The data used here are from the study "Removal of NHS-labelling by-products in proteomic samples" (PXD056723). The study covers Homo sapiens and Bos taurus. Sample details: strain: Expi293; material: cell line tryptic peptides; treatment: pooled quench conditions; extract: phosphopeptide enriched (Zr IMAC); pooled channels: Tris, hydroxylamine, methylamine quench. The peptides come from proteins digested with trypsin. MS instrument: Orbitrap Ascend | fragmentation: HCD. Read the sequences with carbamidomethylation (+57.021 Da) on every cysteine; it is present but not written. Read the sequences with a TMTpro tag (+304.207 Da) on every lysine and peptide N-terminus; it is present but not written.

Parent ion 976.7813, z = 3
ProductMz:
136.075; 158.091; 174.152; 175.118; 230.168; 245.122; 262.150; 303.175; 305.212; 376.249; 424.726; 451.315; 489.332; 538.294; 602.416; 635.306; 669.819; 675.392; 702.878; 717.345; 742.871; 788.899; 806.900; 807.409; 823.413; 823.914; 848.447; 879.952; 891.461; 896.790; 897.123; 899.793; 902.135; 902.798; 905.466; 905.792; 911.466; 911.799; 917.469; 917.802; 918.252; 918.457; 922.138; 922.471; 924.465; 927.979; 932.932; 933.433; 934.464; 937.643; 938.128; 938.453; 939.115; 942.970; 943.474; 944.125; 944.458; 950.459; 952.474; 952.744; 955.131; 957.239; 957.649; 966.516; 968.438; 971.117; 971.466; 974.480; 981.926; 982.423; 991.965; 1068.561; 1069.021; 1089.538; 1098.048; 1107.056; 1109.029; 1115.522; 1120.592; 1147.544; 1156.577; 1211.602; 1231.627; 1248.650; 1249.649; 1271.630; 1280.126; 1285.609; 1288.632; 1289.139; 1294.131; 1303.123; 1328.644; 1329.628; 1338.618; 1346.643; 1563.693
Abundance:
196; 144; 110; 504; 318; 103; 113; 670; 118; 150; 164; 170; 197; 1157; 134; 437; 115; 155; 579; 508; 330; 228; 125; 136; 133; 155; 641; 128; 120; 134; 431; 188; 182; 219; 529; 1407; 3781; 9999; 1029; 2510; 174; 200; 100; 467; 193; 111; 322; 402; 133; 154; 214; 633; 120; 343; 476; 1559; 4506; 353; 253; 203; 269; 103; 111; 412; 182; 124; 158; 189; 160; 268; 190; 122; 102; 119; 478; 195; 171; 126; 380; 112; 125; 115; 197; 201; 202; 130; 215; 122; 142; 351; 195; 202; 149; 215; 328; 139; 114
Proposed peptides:
1. GNRTDGS[+79.9663]IS[+79.9663]GDRQPVTVADYISR (0.99)
Precursor mass error: -9.5 ppm | Bond coverage: 10 of 22 | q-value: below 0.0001 | Stretches of unproven order: G1-D5, S7-S9, G10-D11, P14-V15, T16-D19, Y20-I21
Fragment annotation: {"944.458": "prec-H3PO4^3 M+1", "944.125": "prec-H3PO4^3", "538.294": "y4", "848.447": "b5", "702.878": "y12^2", "905.466": "b6", "175.118": "y1", "635.306": "y5-H2O", "1120.592": "y10", "788.899": "y14^2", "1249.649": "y11 M+1", "1248.650": "y11", "1231.627": "y11-NH3", "136.075": "Y immonium", "924.465": "y8", "991.965": "y18-H3PO4^2", "974.480": "b7-H3PO4", "424.726": "b5^2", "823.914": "y15-H3PO4^2 M+1", "158.091": "y1-NH3", "823.413": "y15-H3PO4^2", "879.952": "y16-H3PO4^2", "971.117": "prec-NH3^3", "1089.538": "b18-H3PO4^2", "305.212": "cleaved tag", "262.150": "y2", "245.122": "y2-NH3"}